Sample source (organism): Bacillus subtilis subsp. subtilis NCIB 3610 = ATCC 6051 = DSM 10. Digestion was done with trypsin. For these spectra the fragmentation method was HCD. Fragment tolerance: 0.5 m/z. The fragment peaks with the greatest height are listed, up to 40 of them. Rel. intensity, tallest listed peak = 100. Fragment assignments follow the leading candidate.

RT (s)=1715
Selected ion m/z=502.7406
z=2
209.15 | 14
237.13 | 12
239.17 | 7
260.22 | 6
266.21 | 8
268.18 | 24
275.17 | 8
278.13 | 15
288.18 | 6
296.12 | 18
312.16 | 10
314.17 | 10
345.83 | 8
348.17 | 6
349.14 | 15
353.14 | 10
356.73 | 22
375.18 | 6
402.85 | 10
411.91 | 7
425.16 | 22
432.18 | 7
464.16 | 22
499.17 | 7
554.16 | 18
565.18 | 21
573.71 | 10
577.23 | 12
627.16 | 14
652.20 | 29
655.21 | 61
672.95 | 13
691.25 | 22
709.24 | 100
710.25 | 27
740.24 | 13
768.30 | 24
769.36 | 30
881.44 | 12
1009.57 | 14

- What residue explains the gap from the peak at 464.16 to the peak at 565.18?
  That is a gap of 101.02, so it matches threonine (T) (residue mass 101.05).

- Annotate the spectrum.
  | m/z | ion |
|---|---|
| 349.14 | y3 +AMK |
| 464.16 | y4 +D |
| 565.18 | y5 +T |
| 652.20 | y6 +S |
| 709.24 | y7 +G |
| 411.91 | y8++ +I |
| 296.12 | b3 +(-17.03)-QAI |
| 353.14 | b4 +G |
| 260.22 | y2-H2O |
| 691.25 | y7-H2O |
| 268.18 | a3 |
| 278.13 | y2 or b3-H2O |

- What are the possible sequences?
  (-17.03)-QAIGSTDAMK (0.99)

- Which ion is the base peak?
  m/z 709.24 is labelled y7, which refers to the last 7 residues (GSTDAMK), charge 1+.

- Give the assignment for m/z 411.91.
  m/z 411.91 is due to y8++, that is, the last 8 residues (IGSTDAMK), charge 2+.

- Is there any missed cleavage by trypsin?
  No, none.